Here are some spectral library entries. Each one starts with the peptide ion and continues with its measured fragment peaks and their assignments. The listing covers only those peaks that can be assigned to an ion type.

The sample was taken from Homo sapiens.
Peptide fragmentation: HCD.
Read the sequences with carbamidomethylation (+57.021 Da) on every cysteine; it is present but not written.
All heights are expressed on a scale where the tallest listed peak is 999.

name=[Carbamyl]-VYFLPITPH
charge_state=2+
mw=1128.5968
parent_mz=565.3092
"Ion m/z","I(rel)","annotation"
"110.072","65","imm(H)"
"115.087","245","a1"
"120.081","411","imm(F)"
"136.076","999","imm(Y)"
"143.082","169","b1"
"156.077","425","y1"
"183.150","58","internal LP-CO"
"211.144","55","internal LP"
"235.119","227","y2-H2O"
"253.130","813","y2"
"306.145","743","b2"
"311.139","55","internal YF"
"354.177","98","y3"
"453.213","77","b3"
Confidence: 99%

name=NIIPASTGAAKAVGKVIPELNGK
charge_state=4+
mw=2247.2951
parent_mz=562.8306
"Ion m/z","I(rel)","annotation"
"129.102","127","y1-H2O"
"141.102","165","internal PA-CO"
"169.096","175","internal PA"
"186.123","43","y2-H2O"
"200.138","999","a2"
"204.134","37","y2"
"211.143","27","internal IP"
"228.133","660","b2"
"256.128","81","internal PAS"
"282.180","24","internal IPA"
"318.175","35","y3"
"329.177","45","y6++"
"341.217","132","b3"
"431.260","66","y4"
"477.777","79","y20++++"
"478.026","60","y20++++ 13C"
"604.361","30","y19+++"
"612.872","45","y12++"
"636.699","680","y20+++"
"657.353","422","y6"
"674.397","120","y21+++"
"712.427","35","y14++"
"770.435","121","y7"
"776.467","60","y16++"
"776.963","87","y16++ 13C"
"826.980","75","y17++"
"862.005","29","y18-NH3++"
"869.504","84","y8"
"870.501","360","y18++"
"906.017","234","y19++"
"954.547","80","y20++"
"1054.627","86","y10"
"1224.740","31","y12"
Confidence: 99%